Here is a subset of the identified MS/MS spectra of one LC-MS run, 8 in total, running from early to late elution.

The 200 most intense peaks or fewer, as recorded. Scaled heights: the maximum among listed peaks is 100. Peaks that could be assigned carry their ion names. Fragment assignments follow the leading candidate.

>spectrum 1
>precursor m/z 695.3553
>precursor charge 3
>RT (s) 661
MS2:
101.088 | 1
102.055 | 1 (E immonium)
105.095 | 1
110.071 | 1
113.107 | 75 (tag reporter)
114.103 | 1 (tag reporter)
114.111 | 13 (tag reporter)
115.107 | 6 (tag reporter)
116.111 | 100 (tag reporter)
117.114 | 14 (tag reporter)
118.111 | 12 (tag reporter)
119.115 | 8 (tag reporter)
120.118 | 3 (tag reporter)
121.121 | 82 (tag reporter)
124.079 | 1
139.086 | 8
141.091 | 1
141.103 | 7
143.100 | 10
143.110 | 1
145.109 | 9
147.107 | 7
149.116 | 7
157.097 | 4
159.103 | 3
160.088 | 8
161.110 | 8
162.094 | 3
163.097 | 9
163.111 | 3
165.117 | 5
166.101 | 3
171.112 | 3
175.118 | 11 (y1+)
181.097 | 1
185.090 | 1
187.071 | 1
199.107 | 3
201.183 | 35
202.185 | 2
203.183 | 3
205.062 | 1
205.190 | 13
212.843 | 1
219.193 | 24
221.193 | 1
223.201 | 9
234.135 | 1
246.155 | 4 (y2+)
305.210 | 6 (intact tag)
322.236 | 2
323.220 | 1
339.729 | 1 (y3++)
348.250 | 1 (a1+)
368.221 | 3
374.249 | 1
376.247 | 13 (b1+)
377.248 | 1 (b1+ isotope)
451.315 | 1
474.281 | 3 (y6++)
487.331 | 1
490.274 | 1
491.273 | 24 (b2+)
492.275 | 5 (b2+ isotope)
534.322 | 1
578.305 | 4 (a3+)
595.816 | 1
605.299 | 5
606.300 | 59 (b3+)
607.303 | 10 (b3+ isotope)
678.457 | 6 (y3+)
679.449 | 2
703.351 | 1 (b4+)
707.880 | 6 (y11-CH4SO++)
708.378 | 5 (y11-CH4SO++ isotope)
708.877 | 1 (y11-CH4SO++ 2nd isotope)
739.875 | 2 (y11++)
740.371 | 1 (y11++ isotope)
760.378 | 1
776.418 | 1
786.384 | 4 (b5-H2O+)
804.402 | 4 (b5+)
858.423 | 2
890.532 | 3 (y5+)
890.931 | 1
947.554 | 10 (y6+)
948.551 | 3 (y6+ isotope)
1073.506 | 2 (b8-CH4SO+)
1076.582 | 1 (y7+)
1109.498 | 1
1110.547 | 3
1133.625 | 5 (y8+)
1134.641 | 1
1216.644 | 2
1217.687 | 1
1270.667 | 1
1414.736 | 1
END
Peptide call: (+304.21)-ADDPTM(+15.99)GEGPDK(+304.21)AR
Posterior probability: 0.99

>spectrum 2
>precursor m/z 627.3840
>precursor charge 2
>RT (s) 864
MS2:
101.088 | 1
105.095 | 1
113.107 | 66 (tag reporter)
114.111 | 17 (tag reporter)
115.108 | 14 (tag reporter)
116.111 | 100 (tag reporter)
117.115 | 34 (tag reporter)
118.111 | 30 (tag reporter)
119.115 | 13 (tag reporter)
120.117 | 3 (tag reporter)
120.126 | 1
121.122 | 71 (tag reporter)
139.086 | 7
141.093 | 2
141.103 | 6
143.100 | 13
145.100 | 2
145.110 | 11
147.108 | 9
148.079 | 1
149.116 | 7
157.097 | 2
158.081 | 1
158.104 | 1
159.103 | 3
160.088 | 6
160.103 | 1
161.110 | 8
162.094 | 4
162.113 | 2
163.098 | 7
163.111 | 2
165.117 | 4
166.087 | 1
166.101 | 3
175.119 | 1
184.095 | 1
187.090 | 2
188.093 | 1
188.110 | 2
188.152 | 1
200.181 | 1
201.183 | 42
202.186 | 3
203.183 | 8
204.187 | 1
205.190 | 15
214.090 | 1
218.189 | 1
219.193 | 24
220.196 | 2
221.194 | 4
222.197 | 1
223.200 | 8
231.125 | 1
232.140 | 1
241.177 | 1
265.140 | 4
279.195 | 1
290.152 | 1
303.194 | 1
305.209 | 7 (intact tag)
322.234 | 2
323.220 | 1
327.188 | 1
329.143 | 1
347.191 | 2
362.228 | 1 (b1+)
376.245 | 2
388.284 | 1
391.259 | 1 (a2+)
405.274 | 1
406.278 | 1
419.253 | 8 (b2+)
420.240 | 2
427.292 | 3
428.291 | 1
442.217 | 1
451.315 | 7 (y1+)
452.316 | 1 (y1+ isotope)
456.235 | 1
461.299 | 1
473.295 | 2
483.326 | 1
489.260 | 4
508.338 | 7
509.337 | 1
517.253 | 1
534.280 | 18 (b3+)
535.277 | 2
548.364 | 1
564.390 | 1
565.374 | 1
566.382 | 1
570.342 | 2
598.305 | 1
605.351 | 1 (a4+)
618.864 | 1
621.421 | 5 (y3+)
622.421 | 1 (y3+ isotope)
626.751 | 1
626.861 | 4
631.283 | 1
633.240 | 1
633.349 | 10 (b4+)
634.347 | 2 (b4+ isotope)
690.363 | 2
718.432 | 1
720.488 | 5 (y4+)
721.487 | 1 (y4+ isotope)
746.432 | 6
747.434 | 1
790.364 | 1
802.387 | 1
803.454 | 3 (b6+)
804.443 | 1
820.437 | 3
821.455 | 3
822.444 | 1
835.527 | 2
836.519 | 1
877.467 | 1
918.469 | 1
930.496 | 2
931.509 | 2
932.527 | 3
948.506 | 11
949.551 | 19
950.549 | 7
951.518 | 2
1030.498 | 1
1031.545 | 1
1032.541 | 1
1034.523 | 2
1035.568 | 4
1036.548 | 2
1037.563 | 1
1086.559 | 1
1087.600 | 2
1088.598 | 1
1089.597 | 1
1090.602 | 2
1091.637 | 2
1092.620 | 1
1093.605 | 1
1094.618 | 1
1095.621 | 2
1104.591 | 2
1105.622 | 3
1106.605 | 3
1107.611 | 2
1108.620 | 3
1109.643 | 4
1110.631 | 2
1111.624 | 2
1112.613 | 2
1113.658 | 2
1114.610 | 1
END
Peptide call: (+304.21)-GGDVAVK(+304.21)
Posterior probability: 0.90

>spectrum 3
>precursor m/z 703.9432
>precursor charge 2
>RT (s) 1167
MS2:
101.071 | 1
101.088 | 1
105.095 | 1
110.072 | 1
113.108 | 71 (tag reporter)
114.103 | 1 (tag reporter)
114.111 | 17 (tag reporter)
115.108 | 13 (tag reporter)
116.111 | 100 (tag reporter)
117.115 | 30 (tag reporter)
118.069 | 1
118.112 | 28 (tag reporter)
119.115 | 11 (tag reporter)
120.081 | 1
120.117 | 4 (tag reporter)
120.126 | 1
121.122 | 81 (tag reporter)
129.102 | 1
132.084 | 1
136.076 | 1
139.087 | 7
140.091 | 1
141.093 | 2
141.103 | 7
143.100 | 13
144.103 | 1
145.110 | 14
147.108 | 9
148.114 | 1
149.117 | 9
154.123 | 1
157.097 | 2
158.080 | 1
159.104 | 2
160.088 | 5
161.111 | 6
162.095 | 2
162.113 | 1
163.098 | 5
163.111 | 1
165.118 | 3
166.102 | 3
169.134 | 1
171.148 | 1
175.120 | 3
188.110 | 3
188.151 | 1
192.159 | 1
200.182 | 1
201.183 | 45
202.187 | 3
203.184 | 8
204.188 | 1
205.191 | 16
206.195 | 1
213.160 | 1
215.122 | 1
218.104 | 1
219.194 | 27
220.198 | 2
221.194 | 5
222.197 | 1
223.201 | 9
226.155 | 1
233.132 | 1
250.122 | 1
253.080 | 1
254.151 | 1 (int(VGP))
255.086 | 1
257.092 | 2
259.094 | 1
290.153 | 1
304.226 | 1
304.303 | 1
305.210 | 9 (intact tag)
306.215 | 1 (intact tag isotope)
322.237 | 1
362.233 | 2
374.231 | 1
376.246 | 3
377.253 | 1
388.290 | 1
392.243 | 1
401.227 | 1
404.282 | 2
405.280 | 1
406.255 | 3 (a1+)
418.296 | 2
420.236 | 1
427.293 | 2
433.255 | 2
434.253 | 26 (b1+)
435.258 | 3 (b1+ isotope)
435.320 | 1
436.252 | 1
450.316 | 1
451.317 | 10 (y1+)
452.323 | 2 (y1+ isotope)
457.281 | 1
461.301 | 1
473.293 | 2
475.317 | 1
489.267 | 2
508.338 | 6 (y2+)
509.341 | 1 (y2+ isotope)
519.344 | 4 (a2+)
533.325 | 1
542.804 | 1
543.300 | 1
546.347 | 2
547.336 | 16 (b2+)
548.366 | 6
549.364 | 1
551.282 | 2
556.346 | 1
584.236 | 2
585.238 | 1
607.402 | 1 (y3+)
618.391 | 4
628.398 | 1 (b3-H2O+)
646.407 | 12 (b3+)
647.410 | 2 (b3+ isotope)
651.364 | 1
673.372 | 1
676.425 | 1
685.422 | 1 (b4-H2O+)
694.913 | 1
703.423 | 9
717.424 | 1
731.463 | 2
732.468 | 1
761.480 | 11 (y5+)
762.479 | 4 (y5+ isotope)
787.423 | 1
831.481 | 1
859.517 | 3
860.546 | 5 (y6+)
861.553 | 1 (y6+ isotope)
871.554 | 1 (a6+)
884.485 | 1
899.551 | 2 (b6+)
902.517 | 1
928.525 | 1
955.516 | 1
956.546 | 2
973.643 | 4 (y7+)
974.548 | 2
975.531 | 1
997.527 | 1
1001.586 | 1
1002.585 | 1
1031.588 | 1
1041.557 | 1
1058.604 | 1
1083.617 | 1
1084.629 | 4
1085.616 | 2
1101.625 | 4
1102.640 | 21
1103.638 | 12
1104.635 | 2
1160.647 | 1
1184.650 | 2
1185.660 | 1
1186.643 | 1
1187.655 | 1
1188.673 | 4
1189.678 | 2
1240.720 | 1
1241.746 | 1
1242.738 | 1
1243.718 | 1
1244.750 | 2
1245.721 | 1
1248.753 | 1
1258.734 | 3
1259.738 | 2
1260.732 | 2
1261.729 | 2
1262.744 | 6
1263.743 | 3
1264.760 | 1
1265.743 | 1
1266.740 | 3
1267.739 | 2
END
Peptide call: (+304.21)-ELVGPVGK(+304.21)
Posterior probability: 0.90

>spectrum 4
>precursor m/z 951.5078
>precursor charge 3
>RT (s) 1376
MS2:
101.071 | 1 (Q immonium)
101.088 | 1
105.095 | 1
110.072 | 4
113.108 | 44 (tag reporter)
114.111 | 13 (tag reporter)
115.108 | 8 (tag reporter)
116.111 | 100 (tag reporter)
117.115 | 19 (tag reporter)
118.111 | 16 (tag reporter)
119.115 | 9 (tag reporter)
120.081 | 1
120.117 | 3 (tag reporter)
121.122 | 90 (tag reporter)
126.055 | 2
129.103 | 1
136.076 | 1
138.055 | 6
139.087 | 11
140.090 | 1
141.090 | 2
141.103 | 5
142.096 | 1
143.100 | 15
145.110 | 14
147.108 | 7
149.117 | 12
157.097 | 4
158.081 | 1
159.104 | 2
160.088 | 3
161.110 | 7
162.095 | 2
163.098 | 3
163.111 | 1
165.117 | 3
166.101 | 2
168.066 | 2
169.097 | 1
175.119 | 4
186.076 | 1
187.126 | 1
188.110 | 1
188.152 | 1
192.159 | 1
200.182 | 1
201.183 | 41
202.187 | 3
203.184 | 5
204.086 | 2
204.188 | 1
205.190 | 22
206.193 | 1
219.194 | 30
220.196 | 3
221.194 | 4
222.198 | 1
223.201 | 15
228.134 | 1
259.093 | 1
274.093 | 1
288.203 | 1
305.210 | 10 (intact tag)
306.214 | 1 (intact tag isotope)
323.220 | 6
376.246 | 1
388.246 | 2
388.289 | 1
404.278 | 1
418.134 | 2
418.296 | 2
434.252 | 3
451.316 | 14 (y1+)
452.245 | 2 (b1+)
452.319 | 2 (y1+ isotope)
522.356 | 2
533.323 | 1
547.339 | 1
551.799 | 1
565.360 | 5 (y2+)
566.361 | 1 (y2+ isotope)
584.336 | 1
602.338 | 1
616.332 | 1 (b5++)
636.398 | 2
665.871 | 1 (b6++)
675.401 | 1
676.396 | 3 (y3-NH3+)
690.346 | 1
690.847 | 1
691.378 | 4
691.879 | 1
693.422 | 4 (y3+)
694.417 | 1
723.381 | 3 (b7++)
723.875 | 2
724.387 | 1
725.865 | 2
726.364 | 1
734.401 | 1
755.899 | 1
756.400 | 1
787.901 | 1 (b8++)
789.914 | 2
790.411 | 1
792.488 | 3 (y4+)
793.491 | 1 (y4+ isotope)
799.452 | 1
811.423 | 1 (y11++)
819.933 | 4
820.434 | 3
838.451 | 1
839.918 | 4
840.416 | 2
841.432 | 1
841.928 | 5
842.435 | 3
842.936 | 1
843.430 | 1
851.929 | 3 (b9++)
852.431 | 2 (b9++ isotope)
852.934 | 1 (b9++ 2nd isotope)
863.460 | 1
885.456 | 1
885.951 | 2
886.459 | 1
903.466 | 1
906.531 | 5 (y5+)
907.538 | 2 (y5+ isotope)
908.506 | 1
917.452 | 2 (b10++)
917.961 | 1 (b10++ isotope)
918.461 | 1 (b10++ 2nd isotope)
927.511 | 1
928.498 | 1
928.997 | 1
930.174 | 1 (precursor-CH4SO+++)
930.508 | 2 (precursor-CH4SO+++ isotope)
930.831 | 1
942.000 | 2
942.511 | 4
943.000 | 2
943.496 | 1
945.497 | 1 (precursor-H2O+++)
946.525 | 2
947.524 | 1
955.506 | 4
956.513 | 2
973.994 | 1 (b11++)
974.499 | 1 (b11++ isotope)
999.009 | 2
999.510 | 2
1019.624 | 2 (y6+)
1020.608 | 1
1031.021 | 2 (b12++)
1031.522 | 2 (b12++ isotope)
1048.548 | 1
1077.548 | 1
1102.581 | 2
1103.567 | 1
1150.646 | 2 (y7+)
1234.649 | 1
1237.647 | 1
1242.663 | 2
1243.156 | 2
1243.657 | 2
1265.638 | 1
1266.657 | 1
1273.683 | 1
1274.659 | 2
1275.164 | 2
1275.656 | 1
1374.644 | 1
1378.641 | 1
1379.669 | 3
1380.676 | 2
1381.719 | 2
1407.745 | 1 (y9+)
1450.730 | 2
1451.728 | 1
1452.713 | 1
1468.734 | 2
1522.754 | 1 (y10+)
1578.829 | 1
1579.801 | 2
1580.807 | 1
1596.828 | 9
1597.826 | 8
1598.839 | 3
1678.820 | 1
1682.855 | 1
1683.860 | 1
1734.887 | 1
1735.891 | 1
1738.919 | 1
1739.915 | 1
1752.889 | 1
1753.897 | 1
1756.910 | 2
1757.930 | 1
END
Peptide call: (+304.21)-M(+15.99)SMK(+304.21)EVDEQMLNVQNK(+304.21)
Posterior probability: 0.85

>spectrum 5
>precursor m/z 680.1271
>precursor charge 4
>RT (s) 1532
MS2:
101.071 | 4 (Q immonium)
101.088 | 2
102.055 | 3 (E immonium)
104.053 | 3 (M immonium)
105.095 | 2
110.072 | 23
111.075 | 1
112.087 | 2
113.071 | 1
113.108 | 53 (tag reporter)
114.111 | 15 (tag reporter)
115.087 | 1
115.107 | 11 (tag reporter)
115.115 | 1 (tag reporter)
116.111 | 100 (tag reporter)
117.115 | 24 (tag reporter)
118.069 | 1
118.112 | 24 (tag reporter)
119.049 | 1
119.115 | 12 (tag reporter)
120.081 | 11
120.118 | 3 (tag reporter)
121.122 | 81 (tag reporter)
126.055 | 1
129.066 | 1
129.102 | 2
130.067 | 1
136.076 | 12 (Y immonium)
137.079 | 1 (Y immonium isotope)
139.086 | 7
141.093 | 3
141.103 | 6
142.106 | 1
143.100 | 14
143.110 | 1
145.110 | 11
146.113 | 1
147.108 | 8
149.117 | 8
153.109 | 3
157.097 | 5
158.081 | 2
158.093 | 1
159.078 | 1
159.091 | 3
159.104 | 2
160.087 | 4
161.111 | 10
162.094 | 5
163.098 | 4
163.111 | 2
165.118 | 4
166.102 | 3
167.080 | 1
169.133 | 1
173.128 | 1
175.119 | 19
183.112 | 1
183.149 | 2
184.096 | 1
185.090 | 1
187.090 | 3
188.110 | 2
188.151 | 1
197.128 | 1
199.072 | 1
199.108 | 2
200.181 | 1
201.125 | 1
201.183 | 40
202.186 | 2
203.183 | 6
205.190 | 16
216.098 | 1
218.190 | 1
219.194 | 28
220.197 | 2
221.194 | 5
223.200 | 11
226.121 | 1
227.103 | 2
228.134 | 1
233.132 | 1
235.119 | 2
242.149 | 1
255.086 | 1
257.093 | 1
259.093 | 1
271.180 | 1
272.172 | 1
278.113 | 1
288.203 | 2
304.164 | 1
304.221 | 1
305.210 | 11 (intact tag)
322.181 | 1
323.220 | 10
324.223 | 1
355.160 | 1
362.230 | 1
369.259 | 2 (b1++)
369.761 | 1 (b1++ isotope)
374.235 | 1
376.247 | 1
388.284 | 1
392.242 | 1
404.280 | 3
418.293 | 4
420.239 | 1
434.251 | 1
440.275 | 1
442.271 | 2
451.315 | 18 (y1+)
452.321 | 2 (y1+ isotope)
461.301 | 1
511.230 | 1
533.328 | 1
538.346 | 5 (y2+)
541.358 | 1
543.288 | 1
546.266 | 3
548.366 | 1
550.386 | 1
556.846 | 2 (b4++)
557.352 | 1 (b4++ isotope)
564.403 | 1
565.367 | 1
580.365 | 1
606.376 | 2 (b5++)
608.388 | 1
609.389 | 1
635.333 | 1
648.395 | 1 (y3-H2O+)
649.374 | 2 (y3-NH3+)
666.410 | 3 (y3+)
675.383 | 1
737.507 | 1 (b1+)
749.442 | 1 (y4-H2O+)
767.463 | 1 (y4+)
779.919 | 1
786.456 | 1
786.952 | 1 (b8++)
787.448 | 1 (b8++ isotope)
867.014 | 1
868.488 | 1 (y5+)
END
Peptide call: (+304.21)-K(+304.21)FVEVMTEYNTTQSK(+304.21)
Posterior probability: 0.90

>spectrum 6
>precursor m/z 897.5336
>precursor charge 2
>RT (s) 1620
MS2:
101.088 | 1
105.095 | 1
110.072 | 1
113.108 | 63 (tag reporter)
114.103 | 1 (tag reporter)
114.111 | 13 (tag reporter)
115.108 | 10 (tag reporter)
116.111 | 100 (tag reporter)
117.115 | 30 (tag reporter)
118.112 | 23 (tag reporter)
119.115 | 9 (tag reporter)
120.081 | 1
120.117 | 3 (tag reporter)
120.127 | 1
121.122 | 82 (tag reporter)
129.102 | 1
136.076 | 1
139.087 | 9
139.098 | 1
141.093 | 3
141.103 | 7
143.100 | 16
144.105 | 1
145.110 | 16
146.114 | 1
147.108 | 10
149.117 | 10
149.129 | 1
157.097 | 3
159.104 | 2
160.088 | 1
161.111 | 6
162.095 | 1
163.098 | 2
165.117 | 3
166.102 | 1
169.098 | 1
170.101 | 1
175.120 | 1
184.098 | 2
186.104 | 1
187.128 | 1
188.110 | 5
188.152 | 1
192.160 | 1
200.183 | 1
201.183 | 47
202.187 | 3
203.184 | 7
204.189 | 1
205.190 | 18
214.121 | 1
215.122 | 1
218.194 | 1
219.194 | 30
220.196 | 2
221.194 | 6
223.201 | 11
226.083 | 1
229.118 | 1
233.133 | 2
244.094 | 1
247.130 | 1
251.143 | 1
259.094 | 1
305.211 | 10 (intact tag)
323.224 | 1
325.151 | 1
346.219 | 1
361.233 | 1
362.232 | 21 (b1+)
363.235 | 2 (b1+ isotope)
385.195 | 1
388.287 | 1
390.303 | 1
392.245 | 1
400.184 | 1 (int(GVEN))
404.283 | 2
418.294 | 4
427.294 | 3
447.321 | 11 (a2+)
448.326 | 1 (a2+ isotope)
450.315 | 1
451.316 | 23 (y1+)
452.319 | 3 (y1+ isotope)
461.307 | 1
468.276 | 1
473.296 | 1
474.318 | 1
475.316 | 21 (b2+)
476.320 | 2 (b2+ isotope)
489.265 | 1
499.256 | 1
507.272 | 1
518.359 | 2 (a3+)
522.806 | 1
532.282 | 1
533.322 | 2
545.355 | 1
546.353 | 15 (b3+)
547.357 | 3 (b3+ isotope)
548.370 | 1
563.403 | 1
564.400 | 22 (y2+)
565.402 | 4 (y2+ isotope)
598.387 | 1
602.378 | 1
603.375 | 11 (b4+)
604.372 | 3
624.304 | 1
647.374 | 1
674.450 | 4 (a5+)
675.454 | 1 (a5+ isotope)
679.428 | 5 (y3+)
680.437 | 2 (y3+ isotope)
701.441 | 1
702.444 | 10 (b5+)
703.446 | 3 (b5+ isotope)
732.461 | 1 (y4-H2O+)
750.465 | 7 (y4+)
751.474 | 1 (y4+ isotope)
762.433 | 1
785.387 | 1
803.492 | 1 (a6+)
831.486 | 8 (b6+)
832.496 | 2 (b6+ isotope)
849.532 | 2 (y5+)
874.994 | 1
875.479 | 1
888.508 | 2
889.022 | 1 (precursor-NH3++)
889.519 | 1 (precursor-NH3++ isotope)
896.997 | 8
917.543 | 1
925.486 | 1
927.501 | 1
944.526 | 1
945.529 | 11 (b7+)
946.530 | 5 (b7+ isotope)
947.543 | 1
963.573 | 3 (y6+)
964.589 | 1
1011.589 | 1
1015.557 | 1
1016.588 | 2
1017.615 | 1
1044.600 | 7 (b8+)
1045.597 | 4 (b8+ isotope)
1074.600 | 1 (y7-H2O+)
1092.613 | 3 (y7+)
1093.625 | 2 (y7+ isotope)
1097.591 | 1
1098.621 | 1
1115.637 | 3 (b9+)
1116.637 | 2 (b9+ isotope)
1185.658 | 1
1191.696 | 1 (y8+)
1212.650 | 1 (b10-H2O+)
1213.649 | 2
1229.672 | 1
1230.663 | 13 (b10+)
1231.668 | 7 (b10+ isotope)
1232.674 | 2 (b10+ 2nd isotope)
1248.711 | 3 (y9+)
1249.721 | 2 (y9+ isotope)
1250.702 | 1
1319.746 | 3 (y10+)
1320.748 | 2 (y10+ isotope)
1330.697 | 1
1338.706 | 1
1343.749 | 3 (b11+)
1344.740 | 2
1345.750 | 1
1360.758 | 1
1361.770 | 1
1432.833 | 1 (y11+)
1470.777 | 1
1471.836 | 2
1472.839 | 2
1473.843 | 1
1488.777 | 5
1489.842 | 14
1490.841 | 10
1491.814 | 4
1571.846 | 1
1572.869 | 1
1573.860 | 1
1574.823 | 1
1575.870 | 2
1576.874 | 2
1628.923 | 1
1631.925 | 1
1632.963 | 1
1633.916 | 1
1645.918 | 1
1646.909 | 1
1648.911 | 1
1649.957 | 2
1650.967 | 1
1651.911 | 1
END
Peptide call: (+304.21)-GLAGVENVADLK(+304.21)
Posterior probability: 0.99

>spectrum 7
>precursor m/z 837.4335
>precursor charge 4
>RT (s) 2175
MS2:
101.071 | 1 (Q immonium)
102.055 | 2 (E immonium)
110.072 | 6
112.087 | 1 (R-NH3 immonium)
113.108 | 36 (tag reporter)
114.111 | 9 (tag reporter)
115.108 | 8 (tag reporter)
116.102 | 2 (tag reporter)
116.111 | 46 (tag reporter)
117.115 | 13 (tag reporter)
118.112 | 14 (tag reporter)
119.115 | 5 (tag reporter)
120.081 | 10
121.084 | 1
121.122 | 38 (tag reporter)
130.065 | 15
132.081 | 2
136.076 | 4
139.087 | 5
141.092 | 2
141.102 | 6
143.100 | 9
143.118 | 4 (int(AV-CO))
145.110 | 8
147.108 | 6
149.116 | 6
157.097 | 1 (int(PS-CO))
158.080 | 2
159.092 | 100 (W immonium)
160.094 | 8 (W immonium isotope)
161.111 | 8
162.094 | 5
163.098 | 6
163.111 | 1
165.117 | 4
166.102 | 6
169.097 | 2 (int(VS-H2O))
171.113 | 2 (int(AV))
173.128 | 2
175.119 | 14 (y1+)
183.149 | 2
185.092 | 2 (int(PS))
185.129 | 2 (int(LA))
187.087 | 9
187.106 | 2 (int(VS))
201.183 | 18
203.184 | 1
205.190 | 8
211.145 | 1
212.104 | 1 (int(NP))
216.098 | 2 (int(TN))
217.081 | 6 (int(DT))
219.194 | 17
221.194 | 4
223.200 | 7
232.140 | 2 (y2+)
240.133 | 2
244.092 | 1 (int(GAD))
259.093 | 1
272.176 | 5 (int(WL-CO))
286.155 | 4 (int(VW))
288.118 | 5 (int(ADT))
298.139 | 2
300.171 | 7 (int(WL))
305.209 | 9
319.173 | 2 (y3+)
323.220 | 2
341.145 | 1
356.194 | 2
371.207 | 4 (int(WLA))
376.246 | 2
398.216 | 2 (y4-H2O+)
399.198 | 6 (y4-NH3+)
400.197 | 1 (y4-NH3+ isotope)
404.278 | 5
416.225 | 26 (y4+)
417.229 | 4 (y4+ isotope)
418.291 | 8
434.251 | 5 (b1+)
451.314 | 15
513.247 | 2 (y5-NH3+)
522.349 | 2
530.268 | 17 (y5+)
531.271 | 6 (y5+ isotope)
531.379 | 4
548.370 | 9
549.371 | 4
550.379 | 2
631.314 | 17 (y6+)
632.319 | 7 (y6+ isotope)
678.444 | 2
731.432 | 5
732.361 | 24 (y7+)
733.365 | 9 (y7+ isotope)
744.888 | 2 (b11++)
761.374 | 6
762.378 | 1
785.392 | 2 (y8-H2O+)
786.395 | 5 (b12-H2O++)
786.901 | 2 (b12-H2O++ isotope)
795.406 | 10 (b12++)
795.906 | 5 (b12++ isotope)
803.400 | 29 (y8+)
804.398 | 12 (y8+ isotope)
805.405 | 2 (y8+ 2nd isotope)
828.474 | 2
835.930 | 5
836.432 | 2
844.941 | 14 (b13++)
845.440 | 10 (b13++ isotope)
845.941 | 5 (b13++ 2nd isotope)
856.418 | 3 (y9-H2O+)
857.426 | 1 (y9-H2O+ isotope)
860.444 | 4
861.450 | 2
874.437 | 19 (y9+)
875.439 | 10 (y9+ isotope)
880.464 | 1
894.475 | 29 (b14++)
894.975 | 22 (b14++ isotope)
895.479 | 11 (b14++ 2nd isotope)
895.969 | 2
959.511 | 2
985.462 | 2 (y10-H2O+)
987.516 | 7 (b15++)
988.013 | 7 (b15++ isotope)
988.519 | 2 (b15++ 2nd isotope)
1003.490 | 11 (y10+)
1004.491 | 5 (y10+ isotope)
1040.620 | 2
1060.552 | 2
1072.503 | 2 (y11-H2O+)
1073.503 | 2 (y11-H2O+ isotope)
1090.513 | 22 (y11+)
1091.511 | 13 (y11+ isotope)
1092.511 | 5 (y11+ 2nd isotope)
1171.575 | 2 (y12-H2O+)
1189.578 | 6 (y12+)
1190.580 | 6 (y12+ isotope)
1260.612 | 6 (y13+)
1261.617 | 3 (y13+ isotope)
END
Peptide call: (+304.21)-ESLRTPEQGADTVVWLAVSEAATTNPSGR
Posterior probability: 0.99

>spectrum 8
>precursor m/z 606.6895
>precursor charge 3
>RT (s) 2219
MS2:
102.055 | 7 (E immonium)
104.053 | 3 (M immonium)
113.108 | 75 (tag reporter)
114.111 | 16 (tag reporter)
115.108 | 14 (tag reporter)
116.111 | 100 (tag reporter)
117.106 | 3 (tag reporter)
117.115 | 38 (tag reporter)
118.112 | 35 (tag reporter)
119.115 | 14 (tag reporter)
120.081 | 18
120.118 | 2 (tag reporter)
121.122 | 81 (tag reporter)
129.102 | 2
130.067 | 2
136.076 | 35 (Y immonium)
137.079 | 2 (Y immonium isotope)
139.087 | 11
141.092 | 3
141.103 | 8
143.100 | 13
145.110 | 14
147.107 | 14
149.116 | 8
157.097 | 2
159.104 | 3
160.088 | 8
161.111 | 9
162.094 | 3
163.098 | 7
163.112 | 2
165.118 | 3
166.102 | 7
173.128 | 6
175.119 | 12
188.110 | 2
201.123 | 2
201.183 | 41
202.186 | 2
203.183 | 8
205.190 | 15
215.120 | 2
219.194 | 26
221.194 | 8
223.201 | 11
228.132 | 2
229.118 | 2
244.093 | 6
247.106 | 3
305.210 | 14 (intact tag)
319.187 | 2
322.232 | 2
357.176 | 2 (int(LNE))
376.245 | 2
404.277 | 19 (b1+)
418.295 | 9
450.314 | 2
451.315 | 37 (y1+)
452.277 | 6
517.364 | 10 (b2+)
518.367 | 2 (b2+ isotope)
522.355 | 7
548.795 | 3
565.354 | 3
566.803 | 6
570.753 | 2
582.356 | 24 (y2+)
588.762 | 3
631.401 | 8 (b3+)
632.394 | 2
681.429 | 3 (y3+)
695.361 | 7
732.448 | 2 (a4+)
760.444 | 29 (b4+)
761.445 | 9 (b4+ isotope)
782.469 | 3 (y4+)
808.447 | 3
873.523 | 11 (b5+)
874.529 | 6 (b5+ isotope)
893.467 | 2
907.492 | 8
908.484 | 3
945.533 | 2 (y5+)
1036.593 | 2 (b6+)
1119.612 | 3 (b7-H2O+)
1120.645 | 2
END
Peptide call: (+304.21)-VLNELYTVMK(+304.21)
Posterior probability: 0.99

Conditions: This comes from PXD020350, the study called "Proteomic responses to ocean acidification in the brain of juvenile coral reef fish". Sample species: Acanthochromis polyacanthus. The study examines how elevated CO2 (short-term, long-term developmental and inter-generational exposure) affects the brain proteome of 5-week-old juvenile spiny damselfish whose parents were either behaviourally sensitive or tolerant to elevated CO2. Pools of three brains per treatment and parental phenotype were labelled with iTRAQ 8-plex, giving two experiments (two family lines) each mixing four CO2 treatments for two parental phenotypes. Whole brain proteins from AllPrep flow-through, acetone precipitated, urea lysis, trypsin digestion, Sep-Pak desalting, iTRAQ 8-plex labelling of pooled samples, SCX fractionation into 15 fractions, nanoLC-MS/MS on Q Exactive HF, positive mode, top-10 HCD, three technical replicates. Proteolysis was carried out with trypsin. The measurements were made on Q Exactive HF.